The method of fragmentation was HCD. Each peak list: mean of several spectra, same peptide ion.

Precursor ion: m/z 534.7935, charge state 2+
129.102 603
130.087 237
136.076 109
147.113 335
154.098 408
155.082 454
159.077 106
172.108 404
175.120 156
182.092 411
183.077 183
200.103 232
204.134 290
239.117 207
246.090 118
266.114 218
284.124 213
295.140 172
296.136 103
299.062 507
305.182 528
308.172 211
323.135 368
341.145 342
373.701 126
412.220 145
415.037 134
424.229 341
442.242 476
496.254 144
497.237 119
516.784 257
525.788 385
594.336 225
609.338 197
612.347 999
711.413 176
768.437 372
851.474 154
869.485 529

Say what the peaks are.
612.347 y6; 129.102 y1-H2O; 869.485 y9; 305.182 y3; 442.242 y4; 182.092 b2-H2O; 172.108 a2; 525.788 precursor-H2O 2+; 768.437 y8; 341.145 b4-NH3; 424.229 y4-H2O; 147.113 y1; 204.134 y2; 130.087 y1-NH3; 200.103 b2; 594.336 y6-H2O; 284.124 b3-NH3; 308.172 GLH internal; 239.117 HT internal; 609.338 b7-H2O; 183.077 b2-NH3; 711.413 y7; 851.474 y9-H2O; 496.254 b6-H2O; 373.701 b8-H2O 2+; 497.237 b6-NH3; 159.077 TG internal; 296.136 HTG internal

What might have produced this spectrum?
{"QATGVGLHTGK": "confident, 99%"}

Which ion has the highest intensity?
The annotation at m/z 612.347 is y6, which stands for the last 6 residues (GLHTGK), charge 1+.

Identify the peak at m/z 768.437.
That's y8 at m/z 768.437, in other words the last 8 residues (GVGLHTGK), charge 1+.

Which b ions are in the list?
b2.